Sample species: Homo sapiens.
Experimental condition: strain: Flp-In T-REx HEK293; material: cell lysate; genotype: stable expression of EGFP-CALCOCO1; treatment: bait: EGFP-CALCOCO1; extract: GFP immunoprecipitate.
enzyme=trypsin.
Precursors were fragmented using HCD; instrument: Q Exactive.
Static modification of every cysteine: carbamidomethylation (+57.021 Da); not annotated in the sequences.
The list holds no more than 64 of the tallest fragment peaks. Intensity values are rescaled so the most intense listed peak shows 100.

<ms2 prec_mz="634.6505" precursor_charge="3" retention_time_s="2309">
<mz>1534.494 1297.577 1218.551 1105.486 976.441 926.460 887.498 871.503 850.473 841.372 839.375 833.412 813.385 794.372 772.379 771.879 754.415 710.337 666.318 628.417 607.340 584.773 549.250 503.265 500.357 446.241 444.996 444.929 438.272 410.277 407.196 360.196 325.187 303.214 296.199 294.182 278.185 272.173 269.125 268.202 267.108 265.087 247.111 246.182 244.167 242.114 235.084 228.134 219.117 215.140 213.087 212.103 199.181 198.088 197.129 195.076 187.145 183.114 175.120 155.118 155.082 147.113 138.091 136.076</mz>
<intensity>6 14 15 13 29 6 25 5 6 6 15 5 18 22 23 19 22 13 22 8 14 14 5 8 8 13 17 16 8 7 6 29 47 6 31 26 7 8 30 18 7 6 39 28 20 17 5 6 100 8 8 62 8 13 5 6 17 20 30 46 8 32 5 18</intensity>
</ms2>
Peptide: M[Oxidation]VLPNLLEHETM[Dioxidation]AEVK
Reliability: 0.85
Competing matches: nothing close
Mods: oxidation on M1 and dioxidation on M12; Calculated monoisotopic mass: 1900.9274 Da; Precursor mass error: +1.2 ppm; Cleavages seen: 8 of 15; Taxon: Homo sapiens; Precursor neutral mass: 1900.930 Da
Identified fragments: 147.113 -> y1 | 183.114 -> b2-64 | 219.117 -> a2 | 246.182 -> y2 | 247.111 -> b2 | 296.199 -> b3-64 | 325.187 -> internal-LPN | 360.196 -> b3 | 438.272 -> internal-LPNL | 710.337 -> y6 | 771.879 -> y13(2+) | 772.379 -> y13(2+) 13C | 839.375 -> y7 | 976.441 -> y8 | 1105.486 -> y9